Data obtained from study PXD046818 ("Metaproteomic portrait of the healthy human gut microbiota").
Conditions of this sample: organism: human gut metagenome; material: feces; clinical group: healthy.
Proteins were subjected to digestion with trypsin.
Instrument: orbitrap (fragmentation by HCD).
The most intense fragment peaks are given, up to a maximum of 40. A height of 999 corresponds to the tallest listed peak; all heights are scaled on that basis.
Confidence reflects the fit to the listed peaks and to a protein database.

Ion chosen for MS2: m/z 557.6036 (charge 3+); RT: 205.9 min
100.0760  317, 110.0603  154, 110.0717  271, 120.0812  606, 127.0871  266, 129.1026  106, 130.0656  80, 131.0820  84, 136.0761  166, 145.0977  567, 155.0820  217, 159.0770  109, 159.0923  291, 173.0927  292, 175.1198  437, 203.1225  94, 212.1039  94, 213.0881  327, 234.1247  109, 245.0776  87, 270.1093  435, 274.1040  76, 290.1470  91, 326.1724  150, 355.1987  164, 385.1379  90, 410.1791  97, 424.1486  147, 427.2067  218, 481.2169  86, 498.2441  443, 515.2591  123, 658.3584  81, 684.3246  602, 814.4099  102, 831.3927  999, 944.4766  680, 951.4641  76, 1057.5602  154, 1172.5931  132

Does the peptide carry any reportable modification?
No.

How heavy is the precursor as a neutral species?
Mass (neutral) 1669.789 Da, computed as (m/z − 1.00728) × 3.

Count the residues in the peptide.
A total of 15 residues.

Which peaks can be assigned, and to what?
175.1198 [y1+], 290.1470 [y2+], 427.2067 [y3+], 498.2441 [y4+], 684.3246 [y5+], 831.3927 [y6+], 944.4766 [y7+], 1057.5602 [y8+], 1172.5931 [y9+], 173.0927 [b2+], 410.1791 [y3-NH3+], 481.2169 [y4-NH3+], 155.0820 [b2-H2O+], 212.1039 [b3-H2O+], 145.0977 [a2+], 131.0820 [internal TG-CO], 159.0770 [internal TG], 213.0881 [internal PD], 270.1093 [internal DGP], 274.1040 [internal TGD], 326.1724 [internal PDI], 385.1379 [internal DGPD], 110.0717 [H immonium], 120.0812 [F immonium], 159.0923 [W immonium]

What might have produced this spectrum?
ATGDGPDIIFWAHDR
Match probability: 0.99
Next best: n/a

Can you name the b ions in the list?
b2.

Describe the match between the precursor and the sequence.
The calculated m/z comes out at 557.6022, for an error of +2.5 ppm.

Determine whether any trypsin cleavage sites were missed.
It has none.

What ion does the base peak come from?
The m/z 831.3927 peak is y6+, meaning the last 6 residues (FWAHDR), charge 1+.